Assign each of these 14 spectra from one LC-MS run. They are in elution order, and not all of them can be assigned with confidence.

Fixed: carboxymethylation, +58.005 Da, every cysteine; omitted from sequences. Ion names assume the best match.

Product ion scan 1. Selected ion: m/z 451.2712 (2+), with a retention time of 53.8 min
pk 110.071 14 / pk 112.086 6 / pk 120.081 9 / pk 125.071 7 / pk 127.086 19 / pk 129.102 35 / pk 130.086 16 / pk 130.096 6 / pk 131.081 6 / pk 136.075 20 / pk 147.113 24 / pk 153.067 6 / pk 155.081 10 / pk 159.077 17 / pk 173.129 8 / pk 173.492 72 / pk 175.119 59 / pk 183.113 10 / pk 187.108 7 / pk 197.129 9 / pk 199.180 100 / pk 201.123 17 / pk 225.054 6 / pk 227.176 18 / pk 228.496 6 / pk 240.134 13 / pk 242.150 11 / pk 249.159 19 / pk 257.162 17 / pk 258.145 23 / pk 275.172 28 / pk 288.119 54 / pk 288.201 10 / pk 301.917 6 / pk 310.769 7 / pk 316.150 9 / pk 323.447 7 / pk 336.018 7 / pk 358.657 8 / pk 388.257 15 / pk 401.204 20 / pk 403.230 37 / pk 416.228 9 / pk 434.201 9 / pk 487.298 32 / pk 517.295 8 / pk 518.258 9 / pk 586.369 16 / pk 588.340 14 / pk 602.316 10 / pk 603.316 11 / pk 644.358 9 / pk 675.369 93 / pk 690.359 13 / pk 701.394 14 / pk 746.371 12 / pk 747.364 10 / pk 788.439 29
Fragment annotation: 199.18: a2, 675.37: y6, 288.12: internal SAE, 129.10: y1-H2O, 788.44: y7, 275.17: y2, 147.11: y1, 258.15: y2-NH3, 401.20: internal ISAE, 227.18: b2, 257.16: y2-H2O, 130.09: y1-NH3, 388.26: y3, 588.34: y5, 517.30: y4
Peptide: IISAELQK
Match probability: 99%
Other candidates: none close
Calculated monoisotopic mass: 900.5280 Da | Mass error: -0.2 ppm | Cleavages seen: 7 of 7 | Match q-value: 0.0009 | Observed mass: 900.528 Da

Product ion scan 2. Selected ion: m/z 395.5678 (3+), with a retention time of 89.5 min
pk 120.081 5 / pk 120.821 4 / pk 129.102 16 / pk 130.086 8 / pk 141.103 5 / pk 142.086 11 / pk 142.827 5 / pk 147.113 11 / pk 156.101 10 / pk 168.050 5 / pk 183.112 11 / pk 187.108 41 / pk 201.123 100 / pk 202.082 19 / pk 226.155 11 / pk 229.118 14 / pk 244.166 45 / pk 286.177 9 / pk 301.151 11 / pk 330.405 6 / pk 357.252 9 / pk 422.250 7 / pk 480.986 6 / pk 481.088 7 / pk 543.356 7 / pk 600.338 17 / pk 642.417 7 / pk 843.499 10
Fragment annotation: 201.12: a2, 244.17: y4++, 129.10: y1-H2O, 229.12: b2, 147.11: y1, 843.50: y8, 130.09: y1-NH3, 422.25: y8++
Peptide: DILDIGANILK
Match probability: 90%
Other candidates: none close
Calculated monoisotopic mass: 1183.6812 Da | Mass error: +0.3 ppm | Cleavages seen: 4 of 10 | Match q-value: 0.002 | Observed mass: 1183.682 Da

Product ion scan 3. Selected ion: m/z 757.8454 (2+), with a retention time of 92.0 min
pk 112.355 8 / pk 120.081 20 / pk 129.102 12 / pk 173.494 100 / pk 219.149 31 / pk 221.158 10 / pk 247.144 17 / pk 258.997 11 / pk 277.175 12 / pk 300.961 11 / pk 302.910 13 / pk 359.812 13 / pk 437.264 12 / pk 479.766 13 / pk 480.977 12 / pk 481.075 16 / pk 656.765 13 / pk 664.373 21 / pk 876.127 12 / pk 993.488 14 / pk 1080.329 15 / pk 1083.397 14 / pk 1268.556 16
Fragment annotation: 219.15: a2, 664.37: y6, 120.08: imm(F), 247.14: b2, 1268.56: y11, 1083.40: b9-H2O, 993.49: y9, 129.10: y1-H2O
Peptide: FVCNDDVYSGPLK
Match probability: 90%
Other candidates: none close
Calculated monoisotopic mass: 1513.6759 Da | Mass error: +0.2 ppm | Cleavages seen: 3 of 12 | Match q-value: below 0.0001 | Observed mass: 1513.676 Da

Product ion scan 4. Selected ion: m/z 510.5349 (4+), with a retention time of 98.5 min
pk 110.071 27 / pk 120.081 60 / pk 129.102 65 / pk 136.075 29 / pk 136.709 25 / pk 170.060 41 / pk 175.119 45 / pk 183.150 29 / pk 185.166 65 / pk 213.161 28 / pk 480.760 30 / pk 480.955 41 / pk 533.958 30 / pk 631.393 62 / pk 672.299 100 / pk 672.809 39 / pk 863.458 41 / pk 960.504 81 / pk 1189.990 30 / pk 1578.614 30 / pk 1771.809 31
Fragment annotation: 960.50: y8, 185.17: a2, 631.39: y5, 120.08: imm(F), 175.12: y1, 863.46: y7, 480.76: y8++, 213.16: b2, 110.07: imm(H)
Peptide: IVVEHIIM[+15.9949]KPACPLFVR
Match probability: 90%
Other candidates: none close
Calculated monoisotopic mass: 2038.1108 Da | Mass error: -0.1 ppm | Cleavages seen: 5 of 16 | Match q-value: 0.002 | Observed mass: 2038.110 Da

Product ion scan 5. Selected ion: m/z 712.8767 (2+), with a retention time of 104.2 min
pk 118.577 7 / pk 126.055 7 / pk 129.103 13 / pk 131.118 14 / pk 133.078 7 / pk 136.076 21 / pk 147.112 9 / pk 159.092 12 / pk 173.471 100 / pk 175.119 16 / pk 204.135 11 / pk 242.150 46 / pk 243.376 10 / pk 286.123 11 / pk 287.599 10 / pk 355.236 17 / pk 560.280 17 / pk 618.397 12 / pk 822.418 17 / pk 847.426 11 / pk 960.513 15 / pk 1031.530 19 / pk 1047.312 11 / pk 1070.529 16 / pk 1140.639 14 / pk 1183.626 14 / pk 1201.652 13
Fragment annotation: 242.15: b2, 136.08: imm(Y), 355.24: b3, 1070.53: y9, 1183.63: y10, 129.10: y1-H2O, 204.14: y2, 147.11: y1
Peptide: LQLCYQLTTVGK
Match probability: 90%
Other candidates: none close
Calculated monoisotopic mass: 1423.7381 Da | Mass error: +0.5 ppm | Cleavages seen: 4 of 11 | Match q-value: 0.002 | Observed mass: 1423.739 Da

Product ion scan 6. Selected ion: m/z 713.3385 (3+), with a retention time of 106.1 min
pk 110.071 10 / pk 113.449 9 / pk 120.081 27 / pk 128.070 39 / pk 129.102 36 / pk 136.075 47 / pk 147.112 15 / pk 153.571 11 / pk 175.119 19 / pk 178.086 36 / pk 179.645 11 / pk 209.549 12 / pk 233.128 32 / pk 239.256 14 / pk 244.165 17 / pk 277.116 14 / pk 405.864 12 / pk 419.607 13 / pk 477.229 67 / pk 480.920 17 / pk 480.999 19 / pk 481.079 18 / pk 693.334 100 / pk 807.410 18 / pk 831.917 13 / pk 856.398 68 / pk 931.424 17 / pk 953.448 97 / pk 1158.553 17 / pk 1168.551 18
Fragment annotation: 693.33: y6, 953.45: y8, 856.40: y7, 477.23: y8++, 136.08: imm(Y), 120.08: imm(F), 175.12: y1, 1168.55: y11, 807.41: b7
Peptide: KLSVACFYGGTPYGGQFER
Match probability: 90%
Other candidates: none close
Calculated monoisotopic mass: 2136.9939 Da | Mass error: -0.1 ppm | Cleavages seen: 6 of 18 | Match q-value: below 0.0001 | Observed mass: 2136.994 Da

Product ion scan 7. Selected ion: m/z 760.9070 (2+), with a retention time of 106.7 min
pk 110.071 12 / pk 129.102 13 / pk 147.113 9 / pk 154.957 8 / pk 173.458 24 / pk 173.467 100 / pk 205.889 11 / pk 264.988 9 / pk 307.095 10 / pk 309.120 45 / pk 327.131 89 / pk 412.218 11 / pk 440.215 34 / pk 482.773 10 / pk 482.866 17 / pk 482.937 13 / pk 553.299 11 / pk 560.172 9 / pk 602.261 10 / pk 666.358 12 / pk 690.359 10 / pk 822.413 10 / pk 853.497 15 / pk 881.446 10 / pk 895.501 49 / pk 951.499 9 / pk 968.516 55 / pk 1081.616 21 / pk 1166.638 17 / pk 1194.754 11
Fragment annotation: 327.13: b3, 968.52: y8, 309.12: b3-H2O, 440.22: b4, 1081.62: y9, 853.50: y7, 129.10: y1-H2O, 110.07: imm(H), 412.22: a4, 553.30: b5, 951.50: y8-NH3, 147.11: y1
Peptide: [-17.0265]-QSQLIDTLQHQVK
Match probability: 90%
Other candidates: none close
Calculated monoisotopic mass: 1519.7995 Da | Mass error: -0.0 ppm | Cleavages seen: 5 of 12 | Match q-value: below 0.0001 | Observed mass: 1519.799 Da

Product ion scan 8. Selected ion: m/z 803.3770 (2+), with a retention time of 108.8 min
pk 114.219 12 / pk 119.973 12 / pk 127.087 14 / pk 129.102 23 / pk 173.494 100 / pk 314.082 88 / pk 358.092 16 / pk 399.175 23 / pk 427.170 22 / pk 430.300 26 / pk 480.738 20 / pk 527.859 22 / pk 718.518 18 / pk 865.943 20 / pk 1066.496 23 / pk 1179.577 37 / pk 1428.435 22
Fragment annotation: 1179.58: y10, 399.18: a3, 1066.50: y9, 129.10: y1-H2O, 427.17: b3
Peptide: KCHLCMESIVQAK
Match probability: 60%
Other candidates: none close
Observed mass: 1604.739 Da

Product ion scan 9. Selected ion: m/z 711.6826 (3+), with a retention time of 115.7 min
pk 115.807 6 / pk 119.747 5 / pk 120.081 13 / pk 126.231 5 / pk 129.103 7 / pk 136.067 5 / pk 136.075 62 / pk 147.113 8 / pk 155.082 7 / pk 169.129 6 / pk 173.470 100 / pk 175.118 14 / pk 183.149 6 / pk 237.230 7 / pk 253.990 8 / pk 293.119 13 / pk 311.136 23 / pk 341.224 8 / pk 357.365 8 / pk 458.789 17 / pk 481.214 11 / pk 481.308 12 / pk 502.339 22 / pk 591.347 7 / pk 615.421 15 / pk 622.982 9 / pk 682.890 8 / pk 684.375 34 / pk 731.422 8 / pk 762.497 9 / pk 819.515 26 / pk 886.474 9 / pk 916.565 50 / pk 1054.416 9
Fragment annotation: 136.08: imm(Y), 916.57: y8, 819.52: y7, 502.34: y4, 458.79: y8++, 615.42: y5, 175.12: y1, 120.08: imm(F), 1054.42: b9, 762.50: y6, 155.08: b2-H2O
Peptide: ATYEKECGNYPGFLTILR
Match probability: 90%
Other candidates: none close
Calculated monoisotopic mass: 2132.0248 Da | Mass error: +0.5 ppm | Cleavages seen: 7 of 17 | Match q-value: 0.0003 | Observed mass: 2132.026 Da

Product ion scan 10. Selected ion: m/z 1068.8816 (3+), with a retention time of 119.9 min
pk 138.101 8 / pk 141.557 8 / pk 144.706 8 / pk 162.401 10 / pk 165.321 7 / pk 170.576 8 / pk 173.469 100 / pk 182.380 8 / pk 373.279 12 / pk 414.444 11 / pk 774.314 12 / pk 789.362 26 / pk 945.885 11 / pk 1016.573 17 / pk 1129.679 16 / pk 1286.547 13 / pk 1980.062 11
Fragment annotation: 789.36: b16++, 1016.57: y9, 1129.68: y10, 774.31: b7, 373.28: y3
Peptide: DSNM[+15.9949]GPRPPGSPPEAALSAQVLSNSNQLLLK
Match probability: 60%
Other candidates: none close
Observed mass: 3203.623 Da

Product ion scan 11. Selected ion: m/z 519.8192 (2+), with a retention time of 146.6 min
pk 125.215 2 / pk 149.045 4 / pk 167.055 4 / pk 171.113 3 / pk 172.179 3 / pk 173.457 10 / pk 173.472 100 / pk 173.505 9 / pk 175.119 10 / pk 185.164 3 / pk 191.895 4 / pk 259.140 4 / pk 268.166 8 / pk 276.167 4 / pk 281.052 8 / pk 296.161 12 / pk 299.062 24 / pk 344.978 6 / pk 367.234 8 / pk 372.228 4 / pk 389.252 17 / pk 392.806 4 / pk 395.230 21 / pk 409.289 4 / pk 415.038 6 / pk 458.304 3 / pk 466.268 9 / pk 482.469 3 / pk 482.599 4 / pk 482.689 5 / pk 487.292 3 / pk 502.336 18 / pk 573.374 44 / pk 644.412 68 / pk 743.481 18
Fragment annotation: 644.41: y6, 573.37: y5, 395.23: b4, 743.48: y7, 502.34: y4, 296.16: b3, 175.12: y1, 466.27: b5, 367.23: a4, 268.17: a3, 171.11: internal AV
Peptide: [-17.0265]-QLAVAATLLR
Match probability: 50%
Other candidates: [-17.0265]-QLAAVATLLR (25%)
These differ by one swap of neighbours.
Observed mass: 1037.624 Da

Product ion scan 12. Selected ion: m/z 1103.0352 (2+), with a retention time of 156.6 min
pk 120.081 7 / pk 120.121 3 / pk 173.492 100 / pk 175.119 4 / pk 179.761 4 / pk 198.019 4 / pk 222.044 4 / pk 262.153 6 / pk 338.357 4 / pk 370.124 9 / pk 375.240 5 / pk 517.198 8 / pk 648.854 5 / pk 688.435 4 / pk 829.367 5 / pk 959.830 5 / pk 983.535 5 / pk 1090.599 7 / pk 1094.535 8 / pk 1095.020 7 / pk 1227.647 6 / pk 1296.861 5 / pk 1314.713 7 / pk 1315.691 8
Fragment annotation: 370.12: b3, 517.20: b4, 1094.54: precursor-NH3++, 1090.60: y9, 120.08: imm(F), 1227.65: y10, 262.15: y2, 375.24: y3, 688.44: y6, 175.12: y1
Peptide: [-17.0265]-QEEFFNLSHCQLVTLISR
Match probability: 90%
Other candidates: none close
Calculated monoisotopic mass: 2204.0572 Da | Mass error: -0.6 ppm | Cleavages seen: 8 of 17 | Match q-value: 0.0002 | Observed mass: 2204.056 Da

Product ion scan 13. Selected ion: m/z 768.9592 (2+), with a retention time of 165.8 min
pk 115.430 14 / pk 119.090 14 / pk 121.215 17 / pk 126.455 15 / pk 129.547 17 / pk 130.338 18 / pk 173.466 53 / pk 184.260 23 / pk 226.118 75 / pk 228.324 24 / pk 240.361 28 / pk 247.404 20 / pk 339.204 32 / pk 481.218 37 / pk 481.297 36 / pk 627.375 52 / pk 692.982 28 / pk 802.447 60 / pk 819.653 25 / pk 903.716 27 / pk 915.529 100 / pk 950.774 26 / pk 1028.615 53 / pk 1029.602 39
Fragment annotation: 915.53: y8, 802.45: y7, 1028.62: y9, 627.38: y11++, 339.20: internal LPQ
Peptide: GLLPQILENLLSAR
Match probability: 90%
Other candidates: none close
Calculated monoisotopic mass: 1535.9035 Da | Mass error: +0.2 ppm | Cleavages seen: 4 of 13 | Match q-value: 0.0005 | Observed mass: 1535.904 Da

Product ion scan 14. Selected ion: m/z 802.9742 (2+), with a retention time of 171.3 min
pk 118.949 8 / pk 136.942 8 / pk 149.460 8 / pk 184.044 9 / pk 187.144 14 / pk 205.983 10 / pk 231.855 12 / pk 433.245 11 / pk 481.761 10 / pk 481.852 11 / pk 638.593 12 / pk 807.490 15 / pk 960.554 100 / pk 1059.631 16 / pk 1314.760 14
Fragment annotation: 960.55: y8, 1059.63: y9, 187.14: a2, 433.25: b4
Peptide: TLAFLVPVLEALYR
Match probability: 60%
Other candidates: none close
Observed mass: 1603.934 Da

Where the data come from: Organism(s): Homo sapiens. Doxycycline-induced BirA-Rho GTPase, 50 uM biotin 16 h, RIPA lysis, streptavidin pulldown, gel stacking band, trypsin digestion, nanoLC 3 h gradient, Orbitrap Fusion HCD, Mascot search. Recorded for this sample: material: immortalized podocytes, streptavidin pulldown. Digestion protease: trypsin. Which instrument? Orbitrap Fusion.